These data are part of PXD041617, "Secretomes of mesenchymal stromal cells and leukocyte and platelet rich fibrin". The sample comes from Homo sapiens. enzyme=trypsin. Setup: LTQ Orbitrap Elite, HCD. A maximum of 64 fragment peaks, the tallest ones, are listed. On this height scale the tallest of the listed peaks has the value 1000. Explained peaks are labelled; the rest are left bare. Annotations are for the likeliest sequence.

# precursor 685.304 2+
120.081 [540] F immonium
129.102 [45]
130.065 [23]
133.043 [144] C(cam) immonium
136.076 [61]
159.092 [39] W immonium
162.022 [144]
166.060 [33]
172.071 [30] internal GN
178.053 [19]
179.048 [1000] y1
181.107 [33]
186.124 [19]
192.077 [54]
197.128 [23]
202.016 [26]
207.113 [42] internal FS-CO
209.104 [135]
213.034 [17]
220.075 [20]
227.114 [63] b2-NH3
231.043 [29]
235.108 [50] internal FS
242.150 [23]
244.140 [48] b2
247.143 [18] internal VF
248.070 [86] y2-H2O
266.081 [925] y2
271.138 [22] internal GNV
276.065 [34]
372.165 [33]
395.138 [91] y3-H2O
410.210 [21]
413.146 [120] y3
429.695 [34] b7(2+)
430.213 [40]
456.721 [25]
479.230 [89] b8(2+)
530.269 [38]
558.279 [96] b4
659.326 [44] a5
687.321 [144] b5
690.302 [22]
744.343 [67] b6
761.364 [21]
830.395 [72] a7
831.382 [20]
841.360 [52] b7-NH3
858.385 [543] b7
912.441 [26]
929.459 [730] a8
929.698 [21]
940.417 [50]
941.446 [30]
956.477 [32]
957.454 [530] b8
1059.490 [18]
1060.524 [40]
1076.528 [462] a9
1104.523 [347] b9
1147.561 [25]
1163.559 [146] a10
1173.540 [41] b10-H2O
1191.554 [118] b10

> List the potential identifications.
SRWQEGNVFSC[Carbamidomethyl] 0.99

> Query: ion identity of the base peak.
It is y1 at m/z 179.048: the last residue (C), charge 1+.

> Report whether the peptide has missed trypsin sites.
1, located after R2.